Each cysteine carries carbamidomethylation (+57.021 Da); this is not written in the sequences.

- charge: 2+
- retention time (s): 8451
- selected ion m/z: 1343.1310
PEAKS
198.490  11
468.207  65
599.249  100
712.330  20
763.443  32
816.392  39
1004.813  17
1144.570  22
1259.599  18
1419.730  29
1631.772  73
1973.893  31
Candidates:
* (-18.01)-EIENMILNDPDFQHEDLNFLTR - tentative
Observed mass: 2684.247 Da
Marked peaks:
763.443  y6
1144.570  y9
1631.772  y13
816.392  y13^2
468.207  b4
599.249  b5
712.330  b6

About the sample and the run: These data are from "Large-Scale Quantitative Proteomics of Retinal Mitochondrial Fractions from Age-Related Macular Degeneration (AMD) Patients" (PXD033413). Species: Homo sapiens. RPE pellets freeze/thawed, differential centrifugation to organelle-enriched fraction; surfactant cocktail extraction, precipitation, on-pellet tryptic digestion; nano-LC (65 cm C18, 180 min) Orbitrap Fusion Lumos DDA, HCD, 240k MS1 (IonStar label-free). Sample details: material: retinal pigment epithelium, organelle-enriched fraction; clinical group: early AMD (Minnesota Grading System stage 2). Peptides were generated by digestion with trypsin. The peptides were measured on Orbitrap Fusion Lumos.